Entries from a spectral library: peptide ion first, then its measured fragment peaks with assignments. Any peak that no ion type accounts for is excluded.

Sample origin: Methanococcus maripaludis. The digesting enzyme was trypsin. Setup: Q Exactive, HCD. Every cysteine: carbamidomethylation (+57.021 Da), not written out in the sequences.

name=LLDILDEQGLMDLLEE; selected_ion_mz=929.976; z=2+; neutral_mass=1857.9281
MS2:
130.050 17.1 <y1-H2O>
148.061 13.4 <y1>
199.181 23.8 <a2>
201.124 20.9 <internal-LD-CO>
215.140 21.6 <internal-LE-CO>
227.176 24.9 <b2>
229.119 24.5 <internal-LD>
243.135 45.0 <internal-LE>
245.078 6.7 <internal-DE>
247.075 16.5 <internal-MD>
258.109 8.2 <internal-EQ>
259.093 100.0 <y2-H2O>
277.104 20.1 <y2>
342.203 69.2 <b3>
360.160 18.6 <internal-LMD>
373.136 5.6 <internal-DEQ>
390.188 8.8 <y3>
417.181 9.0 <internal-GLMD>
427.293 18.1 <a4>
455.288 33.8 <b4>
457.230 7.9 <internal-DILD>
471.246 9.2 <internal-ILDE>
473.245 5.5 <internal-LMDL>
486.220 6.3 <internal-LDEQ>
540.377 8.2 <a5>
568.371 15.9 <b5>
683.399 8.8 <b6>
812.445 8.3 <b7>
940.503 13.8 <b8>
979.521 7.1 <b9-H2O>
997.525 32.2 <b9>
1110.612 17.6 <b10>
1241.652 6.8 <b11>
1356.675 23.1 <b12>
How sure: near certain, 99%

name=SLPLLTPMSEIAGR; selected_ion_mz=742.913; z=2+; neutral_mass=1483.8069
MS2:
173.129 16.1 <a2>
175.119 6.2 <y1>
183.150 35.1 <internal-LP-CO>
187.144 2.2 <internal-LT-CO>
201.124 8.6 <b2>
211.145 46.5 <internal-LP>
215.139 4.8 <internal-LT>
280.167 4.1 <b3-H2O>
294.182 2.0 <internal-LTP-H2O>
298.177 10.2 <b3>
303.178 2.6 <y3>
312.193 3.9 <internal-LTP>
324.229 22.6 <internal-LPL>
330.166 2.5 <internal-SEI>
383.267 2.6 <a4>
393.251 7.4 <b4-H2O>
411.261 6.2 <b4>
416.263 3.4 <y4>
425.277 12.8 <internal-PLLT>
430.720 4.9 <y8++>
481.243 2.2 <y9++>
496.351 2.2 <a5>
506.336 2.7 <b5-H2O>
524.345 1.9 <b5>
528.780 2.7 <y10-H2O++>
545.306 1.7 <y5>
607.382 1.9 <b6-H2O>
632.339 3.9 <y6>
633.848 8.6 <y12-H2O++>
642.854 7.2 <y12++>
763.379 3.1 <y7>
843.404 2.2 <y8-NH3>
860.431 100.0 <y8>
943.462 2.1 <y9-H2O>
961.478 52.3 <y9>
1056.547 2.3 <y10-H2O>
1074.563 38.4 <y10>
1187.649 8.7 <y11>
1284.703 10.8 <y12>
How sure: near certain, 99%